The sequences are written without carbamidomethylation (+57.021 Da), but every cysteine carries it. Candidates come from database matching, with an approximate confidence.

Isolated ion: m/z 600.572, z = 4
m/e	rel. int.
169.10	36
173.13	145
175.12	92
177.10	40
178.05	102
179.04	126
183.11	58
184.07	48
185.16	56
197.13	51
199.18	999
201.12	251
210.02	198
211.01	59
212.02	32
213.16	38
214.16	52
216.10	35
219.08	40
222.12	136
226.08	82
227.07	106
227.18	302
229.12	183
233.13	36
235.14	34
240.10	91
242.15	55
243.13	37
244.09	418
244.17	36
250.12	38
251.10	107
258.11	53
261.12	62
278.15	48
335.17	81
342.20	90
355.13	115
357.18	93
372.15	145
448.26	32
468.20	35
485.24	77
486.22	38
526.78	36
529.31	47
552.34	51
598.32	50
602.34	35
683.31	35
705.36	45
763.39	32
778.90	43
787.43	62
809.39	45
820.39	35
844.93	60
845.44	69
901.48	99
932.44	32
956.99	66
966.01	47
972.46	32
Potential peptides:
1. LLDQQLDQELVKRDEQLGMK (high)
Monoisotopic mass: 2398.2526 Da; Cleavages seen: 10 of 19; From protein: Involucrin (IVL, P07476); Position in protein: 129-148; Organism: Homo sapiens; Stretches of unproven order: Q8-R13, E15-Q16, M19-K20
Ions assigned: a2 (199.18), b2 (227.18), y2 (278.15), y3 (335.17), b3 (342.20), LDQ internal (357.18), DQQ internal (372.15), y4 (448.26), LDQQ internal (485.24), b5 (598.32), y6 (705.36), y13-NH3 2+ (778.90), y13 2+ (787.43), y7 (820.39), y14 2+ (844.93), y14 2+ iso1 (845.44), y15 2+ (901.48), y16-NH3 2+ (956.99)

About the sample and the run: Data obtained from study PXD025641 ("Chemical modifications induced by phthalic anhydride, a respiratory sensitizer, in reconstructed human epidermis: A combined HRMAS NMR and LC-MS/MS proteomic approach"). Species: Homo sapiens. Experimental condition: material: reconstructed human epidermis; treatment: phthalic anhydride (13C). Proteins were digested with trypsin. Mass spectrometer: Q Exactive HF.